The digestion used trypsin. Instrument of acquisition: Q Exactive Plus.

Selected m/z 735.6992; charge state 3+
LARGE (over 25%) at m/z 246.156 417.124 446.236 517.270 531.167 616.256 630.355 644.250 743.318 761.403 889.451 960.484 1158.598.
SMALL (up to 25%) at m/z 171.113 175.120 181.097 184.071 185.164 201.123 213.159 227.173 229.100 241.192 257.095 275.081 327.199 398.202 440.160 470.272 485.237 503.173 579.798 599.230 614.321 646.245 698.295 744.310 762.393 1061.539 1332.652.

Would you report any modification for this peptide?
Yes (carbamidomethylation on C1 and carbamidomethylation on C3).

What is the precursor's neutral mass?
2204.076 Da, found by subtracting 1.00728 from the m/z and multiplying the difference by 3.

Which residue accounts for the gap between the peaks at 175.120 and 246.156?
The observed gap, 71.036, agrees with the residue mass of alanine (A), 71.037.

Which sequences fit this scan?
C[Carbamidomethyl]LC[Carbamidomethyl]NLVLSSPTAQMLAAEAR (near certain)

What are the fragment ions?
- 644.25: b5-NH3
- 630.36: y6
- 531.17: b4-NH3
- 517.27: y5
- 761.40: y7
- 889.45: y8
- 1158.60: y11
- 960.48: y9
- 743.32: b6-NH3
- 446.24: y4
- 246.16: y2
- 275.08: internal C[Carbamidomethyl]N
- 185.16: internal LV-CO
- 1332.65: y13
- 398.20: internal PTAQ
- 213.16: internal LV
- 1061.54: y10
- 579.80: y11 2+
- 201.12: internal LS
- 175.12: y1

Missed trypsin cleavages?
Count: 0.

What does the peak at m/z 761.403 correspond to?
m/z 761.403 is identified as y7, representing the last 7 residues (MLAAEAR), charge 1+.